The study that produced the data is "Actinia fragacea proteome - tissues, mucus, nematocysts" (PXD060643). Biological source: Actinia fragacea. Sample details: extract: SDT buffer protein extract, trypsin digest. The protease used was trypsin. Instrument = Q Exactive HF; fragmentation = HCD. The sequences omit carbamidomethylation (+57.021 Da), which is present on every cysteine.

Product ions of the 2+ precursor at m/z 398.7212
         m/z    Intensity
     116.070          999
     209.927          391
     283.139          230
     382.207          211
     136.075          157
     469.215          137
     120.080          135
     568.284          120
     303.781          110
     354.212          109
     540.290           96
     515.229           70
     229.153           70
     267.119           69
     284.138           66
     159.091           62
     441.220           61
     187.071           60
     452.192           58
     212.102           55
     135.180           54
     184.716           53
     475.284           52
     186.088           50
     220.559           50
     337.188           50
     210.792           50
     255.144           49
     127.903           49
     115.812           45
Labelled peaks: y1+ = 116.070, y2+ = 229.153, b2+ = 284.138, b4+ = 469.215, b5+ = 568.284, b4-NH3+ = 452.192, a4+ = 441.220, a5+ = 540.290, int. NA = 186.088, int. PN = 212.102, int. PNA = 283.139, int. PNAV = 382.207, immonium W = 159.091
Interpretation: WPNAVIP (95%)
Mass error: -0.1 ppm | Cleavages seen: 4 of 6 | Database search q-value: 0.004 | Residues whose order the peaks leave open: W1-P2, N3-A4